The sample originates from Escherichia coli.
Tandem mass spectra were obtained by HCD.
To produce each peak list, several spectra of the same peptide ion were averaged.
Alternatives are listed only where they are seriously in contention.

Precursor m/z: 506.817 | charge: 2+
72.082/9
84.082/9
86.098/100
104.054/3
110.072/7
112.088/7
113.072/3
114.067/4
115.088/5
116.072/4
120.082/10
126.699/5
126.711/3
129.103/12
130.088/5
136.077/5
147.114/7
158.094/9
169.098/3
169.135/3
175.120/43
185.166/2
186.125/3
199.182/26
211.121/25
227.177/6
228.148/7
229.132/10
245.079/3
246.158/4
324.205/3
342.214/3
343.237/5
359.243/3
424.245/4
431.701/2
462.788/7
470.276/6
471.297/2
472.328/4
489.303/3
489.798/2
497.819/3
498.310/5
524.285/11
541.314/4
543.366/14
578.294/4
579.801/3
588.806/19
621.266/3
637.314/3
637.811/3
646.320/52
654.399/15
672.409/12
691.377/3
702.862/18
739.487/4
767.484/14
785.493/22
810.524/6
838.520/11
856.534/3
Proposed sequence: ARLEALLAR, 0.99
Mods: none
Elemental formula: C44H81N15O12
Monoisotopic mass: 1011.6189 Da
Share of listed intensity explained: 62%
Protein: Citrate lyase acyl carrier protein (citD, P69330)
Location: 77-85
Order not shown by the fragments: none
Fragment annotation:
* 86.098 = immonium L/I
* 175.120 = y1
* 199.182 = internal LL-28
* 211.121 = b2-17
* 785.493 = y7
* 654.399 = b6
* 543.366 = y5
* 767.484 = b7
* 672.409 = y6
* 524.285 = b5-17
* 838.520 = b8
* 229.132 = y2-17
* 158.094 = y1-17
* 228.148 = b2
* 462.788 = y8-17^2
* 112.088 = immonium R-17
* 810.524 = a8
* 470.276 = b4
* 227.177 = internal LL
* 498.310 = precursor-17^2
* 541.314 = b5
* 246.158 = y2
* 472.328 = y4
* 739.487 = a7
* 359.243 = y3
* 342.214 = y3-17
* 324.205 = b3-17
* 497.819 = precursor-18^2
* 471.297 = y8^2